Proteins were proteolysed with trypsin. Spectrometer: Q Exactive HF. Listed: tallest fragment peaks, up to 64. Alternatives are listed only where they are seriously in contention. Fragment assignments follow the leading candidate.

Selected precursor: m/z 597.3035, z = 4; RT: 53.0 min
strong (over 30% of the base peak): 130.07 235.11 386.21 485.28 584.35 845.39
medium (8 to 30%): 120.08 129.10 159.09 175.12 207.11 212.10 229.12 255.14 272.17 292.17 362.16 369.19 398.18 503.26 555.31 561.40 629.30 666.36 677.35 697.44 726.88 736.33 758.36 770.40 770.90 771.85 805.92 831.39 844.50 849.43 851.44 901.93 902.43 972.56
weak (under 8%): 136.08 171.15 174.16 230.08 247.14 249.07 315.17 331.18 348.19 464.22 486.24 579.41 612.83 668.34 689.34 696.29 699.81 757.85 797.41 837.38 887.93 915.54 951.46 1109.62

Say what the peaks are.
175.12: y(1)
272.17: y(2)
386.21: y(3)
485.28: y(4)
584.35: y(5)
697.44: y(6)
844.50: y(7)
915.54: y(8)
972.56: y(9)
1109.62: y(10)
555.31: y(10) 2+
612.83: y(11) 2+
677.35: y(12) 2+
726.88: y(13) 2+
770.40: y(14) 2+
805.92: y(15) 2+
849.43: y(16) 2+
292.17: b(2)
503.26: b(4)
689.34: b(5)
736.33: b(13) 2+
771.85: b(14) 2+
845.39: b(15) 2+
901.93: b(16) 2+
951.46: b(17) 2+
255.14: y(2)-NH3
369.19: y(3)-NH3
668.34: y(12)-H2O 2+
486.24: b(4)-NH3
758.36: b(6)-H2O
212.10: PN internal
229.12: VE internal
398.18: PNW internal
120.08: immonium F
136.08: immonium Y
159.09: immonium W
770.90: y(14) 2+ 13C
902.43: b(16) 2+ 13C

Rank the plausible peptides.
1. KYPNWSASVEDHGAFLVVNPR (confidence 0.99)

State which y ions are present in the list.
y1, y2, y3, y4, y5, y6, y7, y8, y9, y10, y11, y12, y13, y14, y15 and y16.

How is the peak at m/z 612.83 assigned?
Identity of m/z 612.83: y(11) 2+ - the last 11 residues (DHGAFLVVNPR), charge 2+.